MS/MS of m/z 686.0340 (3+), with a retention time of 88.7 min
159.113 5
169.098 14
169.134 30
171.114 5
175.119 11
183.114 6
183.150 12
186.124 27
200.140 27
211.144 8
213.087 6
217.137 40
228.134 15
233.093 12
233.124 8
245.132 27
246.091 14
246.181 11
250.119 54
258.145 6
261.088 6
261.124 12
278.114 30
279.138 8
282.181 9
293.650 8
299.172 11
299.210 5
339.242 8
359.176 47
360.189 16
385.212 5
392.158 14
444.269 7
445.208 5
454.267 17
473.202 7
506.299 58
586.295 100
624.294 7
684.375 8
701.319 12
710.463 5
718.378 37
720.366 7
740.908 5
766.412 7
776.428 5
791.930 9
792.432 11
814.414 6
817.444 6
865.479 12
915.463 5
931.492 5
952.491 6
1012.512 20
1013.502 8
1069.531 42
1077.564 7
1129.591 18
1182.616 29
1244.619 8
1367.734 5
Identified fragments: y1 (175.12), a2 (250.12), b2-NH3 (261.09), b2 (278.11), y5^2 (293.65), internal NLA (299.17), b3 (392.16), y5 (586.30), y12^2 (684.38), y6 (701.32), y13^2 (740.91), y14^2 (776.43), y7 (814.41), y8 (915.46), y9 (1012.51), y10 (1069.53), y11 (1182.62), y12 (1367.73)
Best match: NYNLALK(+57.02)LGPTLDPANER, probability 75% or anything else, probability 25%
Measured neutral mass: 2055.080 Da

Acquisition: Biological source: Bombyx mori. Recorded for this sample: material: whole animal; time: pupa, day 3 post-pupation; stage: pupa. Protease used: trypsin. Peptides were fragmented with HCD and the spectra were recorded on Orbitrap Exploris 480.